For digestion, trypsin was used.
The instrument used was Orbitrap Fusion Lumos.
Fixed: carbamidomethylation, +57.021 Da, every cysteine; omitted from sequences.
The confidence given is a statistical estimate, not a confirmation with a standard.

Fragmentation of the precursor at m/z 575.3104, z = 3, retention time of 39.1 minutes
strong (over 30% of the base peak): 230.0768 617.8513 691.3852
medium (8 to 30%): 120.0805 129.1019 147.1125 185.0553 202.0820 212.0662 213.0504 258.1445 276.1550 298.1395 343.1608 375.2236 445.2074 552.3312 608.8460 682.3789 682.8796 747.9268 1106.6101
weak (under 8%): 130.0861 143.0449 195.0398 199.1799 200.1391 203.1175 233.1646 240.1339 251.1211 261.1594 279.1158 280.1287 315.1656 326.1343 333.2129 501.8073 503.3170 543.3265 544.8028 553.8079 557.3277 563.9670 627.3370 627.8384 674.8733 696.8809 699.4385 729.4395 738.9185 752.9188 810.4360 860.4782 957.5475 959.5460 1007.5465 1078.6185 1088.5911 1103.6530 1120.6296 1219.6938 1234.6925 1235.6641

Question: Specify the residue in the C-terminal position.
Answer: Lysine, K.

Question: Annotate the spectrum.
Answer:
691.3852	y11 2+
230.0768	b2
617.8513	y10 2+
747.9268	y12 2+
552.3312	y9 2+
258.1445	y2-H2O
276.1550	y2
129.1019	y1-H2O
213.0504	b2-NH3
147.1125	y1
120.0805	imm F
343.1608	b3
682.8796	y11-H2O 2+ iso1
202.0820	a2
212.0662	b2-H2O
375.2236	y3
682.3789	y11-H2O 2+
608.8460	y10-H2O 2+
251.1211	internal FM-CO
699.4385	y6
1103.6530	y9
315.1656	a3
233.1646	internal IF-CO
130.0861	y1-NH3
326.1343	b3-NH3
261.1594	internal IF
738.9185	y12-H2O 2+
543.3265	y9-H2O 2+
503.3170	y4
501.8073	y8 2+
1234.6925	y10
279.1158	internal FM

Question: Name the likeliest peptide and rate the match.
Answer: DNIFMTFRPVKVEK
Confidence: almost certain
Could also be: none